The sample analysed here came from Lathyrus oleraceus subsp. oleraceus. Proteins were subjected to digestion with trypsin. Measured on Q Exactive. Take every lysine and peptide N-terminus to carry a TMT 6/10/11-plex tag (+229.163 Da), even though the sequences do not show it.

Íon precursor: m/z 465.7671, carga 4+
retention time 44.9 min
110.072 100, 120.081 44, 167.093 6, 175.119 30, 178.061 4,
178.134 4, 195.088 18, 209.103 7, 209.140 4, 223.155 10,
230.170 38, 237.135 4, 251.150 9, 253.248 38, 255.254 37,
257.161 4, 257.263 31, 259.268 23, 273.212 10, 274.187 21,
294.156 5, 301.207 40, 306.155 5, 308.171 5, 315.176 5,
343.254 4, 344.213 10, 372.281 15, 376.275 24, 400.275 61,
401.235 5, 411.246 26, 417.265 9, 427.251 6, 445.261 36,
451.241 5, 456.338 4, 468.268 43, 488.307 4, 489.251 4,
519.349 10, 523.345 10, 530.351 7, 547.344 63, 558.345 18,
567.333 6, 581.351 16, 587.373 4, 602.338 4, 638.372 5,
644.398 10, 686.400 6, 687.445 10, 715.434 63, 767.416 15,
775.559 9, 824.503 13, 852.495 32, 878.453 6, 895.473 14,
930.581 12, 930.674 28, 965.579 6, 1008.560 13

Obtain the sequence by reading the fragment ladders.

Precursor m/z 465.7671, charge 4+, neutral mass 1859.039 Da.

y ions in order from the C-terminus, measured from water plus a proton (19.018):
y1 175.119: +156.101 = R
y2 274.187: +99.068 = V
y3 411.246: +137.059 = H
y4 468.268: +57.022 = G
y5 581.351: +113.083 = L/I
y 767.416: +186.065 = a gap (could be W, or A + D, or E + G, in either order)
y 895.473: +128.057 = Q
y 1008.560: +113.087 = L/I
Spacing between the final y ion and MH+: 851.49 = unidentified residues

b series, read from the N-terminus, beginning at a proton (1.007):
b1 301.207: +300.200 = A with the terminal +229.16
b2 400.275: +99.068 = V
b3 547.344: +147.069 = F
b4 644.398: +97.054 = P
b5 715.434: +71.036 = A
b6 852.495: +137.061 = H
b7 965.579: +113.084 = L/I

These steps get as far as AVFPAHLQ{186.065}LGHVR, leaving the gaps open. Leu and Ile weigh the same, so both are written L.

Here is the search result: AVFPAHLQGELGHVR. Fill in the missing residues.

- GE: calculated 186.064, observed 186.065
The peptide's calculated mass is 1859.037 Da.

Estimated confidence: 0.99
Assignments: immonium H at 110.072, b(5) at 715.434, b(3) at 547.344, b(2) at 400.275, immonium F at 120.081, y(4) at 468.268, b(1) at 301.207, whole tag at 230.170, b(6) at 852.495, y(1) at 175.119, y(3) at 411.246, y(2) at 274.187, internal GH at 195.088, y(5) at 581.351, y(7) at 767.416, a(2) at 372.281, y(8) at 895.473, a(6) at 824.503, y(9) at 1008.560, a(1) at 273.212, internal HL-28 at 223.155, b(4) at 644.398, a(3) at 519.349, internal HL at 251.150, internal AH at 209.103, b(7) at 965.579, y(8)-17 at 878.453, internal GH-28 at 167.093, internal GHV at 294.156, y(4)-17 at 451.241, internal LGH at 308.171, internal PAH at 306.155, internal HV-28 at 209.140, internal HV at 237.135, y(2)-17 at 257.161